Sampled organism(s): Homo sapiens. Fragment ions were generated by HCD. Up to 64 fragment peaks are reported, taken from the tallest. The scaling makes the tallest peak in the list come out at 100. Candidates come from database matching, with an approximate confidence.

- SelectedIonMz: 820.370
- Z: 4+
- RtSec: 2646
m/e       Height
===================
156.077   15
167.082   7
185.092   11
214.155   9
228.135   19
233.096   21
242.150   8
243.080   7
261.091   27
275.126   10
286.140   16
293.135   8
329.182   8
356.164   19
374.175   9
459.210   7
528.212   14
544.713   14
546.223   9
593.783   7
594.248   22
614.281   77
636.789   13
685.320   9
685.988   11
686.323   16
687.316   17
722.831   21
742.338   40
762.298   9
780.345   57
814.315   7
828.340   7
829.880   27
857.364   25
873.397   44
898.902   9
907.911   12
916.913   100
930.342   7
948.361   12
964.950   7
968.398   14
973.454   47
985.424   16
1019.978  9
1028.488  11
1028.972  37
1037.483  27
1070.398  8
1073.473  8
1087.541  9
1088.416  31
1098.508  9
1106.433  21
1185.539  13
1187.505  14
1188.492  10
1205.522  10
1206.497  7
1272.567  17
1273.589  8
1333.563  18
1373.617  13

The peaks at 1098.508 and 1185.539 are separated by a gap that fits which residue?
The distance between the peaks is 87.031, which fits the residue mass of serine (S), 87.032.

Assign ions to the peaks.
y1 +H: 156.077
y2 +H: 293.135
y5 +PSH: 614.281
y6 +A: 685.320
y7 +G: 742.338
y8 +D: 857.364
y9 +Q: 985.424
y10 +L: 1098.508
y11 +S: 1185.539
y12 +S: 1272.567
y12(2+): 636.789
y13 +T: 1373.617
y13(2+): 687.316
y14(2+) +A: 722.831
y15(2+) +D: 780.345
y16(2+) +V: 829.880
y17(2+) +S: 873.397
y18(2+) +S: 916.913
y19(2+) +L: 973.454
y20(2+) +Q: 1037.483
b2 +EM: 261.091
b3 +L: 374.175
b5 +GD: 546.223
b7 +SE: 762.298
b9 +GE: 948.361
b11 +GT: 1106.433
b13 +VQ: 1333.563
y2-H2O: 275.126
y9-NH3: 968.398
y18-H2O(2+): 907.911
y19-NH3(2+): 964.950
y20-NH3(2+): 1028.972
b2-H2O: 243.080
b3-H2O: 356.164
b5-H2O: 528.212
b11-H2O: 1088.416
a2: 233.096
internal PS-H2O: 167.082
internal PS: 185.092
internal QL-CO: 214.155
internal VQ: 228.135
internal QL: 242.150
internal LGD: 286.140
internal TVQ: 329.182
internal PSHH: 459.210

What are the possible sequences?
EMLGDSEGEGTVQLSSVDATSSLQDGAPSHHH, probability 99%

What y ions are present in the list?
y1, y2, y5, y6, y7, y8, y9, y10, y11, y12, y13, y14, y15, y16, y17, y18, y19 and y20.